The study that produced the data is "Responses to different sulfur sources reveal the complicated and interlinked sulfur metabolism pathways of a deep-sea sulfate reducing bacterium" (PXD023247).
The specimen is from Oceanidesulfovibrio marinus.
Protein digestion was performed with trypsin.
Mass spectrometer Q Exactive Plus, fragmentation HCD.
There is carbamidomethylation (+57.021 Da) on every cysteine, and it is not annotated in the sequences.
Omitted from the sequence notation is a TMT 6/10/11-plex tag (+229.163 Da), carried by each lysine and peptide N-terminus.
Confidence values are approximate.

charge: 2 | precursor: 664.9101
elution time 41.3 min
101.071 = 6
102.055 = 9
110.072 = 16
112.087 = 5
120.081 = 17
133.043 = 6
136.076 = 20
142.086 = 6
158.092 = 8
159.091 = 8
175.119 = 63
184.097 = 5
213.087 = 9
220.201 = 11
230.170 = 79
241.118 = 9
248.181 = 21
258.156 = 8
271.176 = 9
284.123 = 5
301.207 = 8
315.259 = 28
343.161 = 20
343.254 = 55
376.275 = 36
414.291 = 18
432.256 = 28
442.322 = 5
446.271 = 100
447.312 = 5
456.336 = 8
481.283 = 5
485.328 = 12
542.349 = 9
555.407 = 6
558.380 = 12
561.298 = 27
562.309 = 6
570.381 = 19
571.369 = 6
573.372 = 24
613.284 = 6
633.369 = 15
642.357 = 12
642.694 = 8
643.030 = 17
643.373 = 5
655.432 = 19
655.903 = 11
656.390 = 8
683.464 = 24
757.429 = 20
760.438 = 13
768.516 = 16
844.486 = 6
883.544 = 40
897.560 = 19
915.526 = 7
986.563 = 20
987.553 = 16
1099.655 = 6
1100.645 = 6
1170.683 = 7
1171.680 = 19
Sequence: LAAGLIDGTIR, probability 99%
Elemental formula: C56[13C]4H106N15[15N]O17
Calculated monoisotopic mass: 1327.8026 Da
Precursor mass error: +2.3 ppm
Bonds covered: 8 of 10
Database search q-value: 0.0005
Precursor neutral mass: 1327.806 Da
Stretches of unproven order: G8-I10
Peak assignments:
* 175.119 = y1 +R
* 446.271 = y4 +GTI
* 561.298 = y5 +D
* 844.486 = y8 +GLI
* 915.526 = y9 +A
* 986.563 = y10 +A
* 343.254 = b1 +L
* 414.291 = b2 +A
* 485.328 = b3 +A
* 542.349 = b4 +G
* 655.432 = b5 +L
* 768.516 = b6 +I
* 883.544 = b7 +D
* 158.092 = y1-NH3
* 271.176 = y2-NH3
* 315.259 = a1
* 655.903 = precursor-H2O 2+
* 656.390 = precursor-NH3 2+
* 112.087 = Imm-R-NH3
* 230.170 = whole tag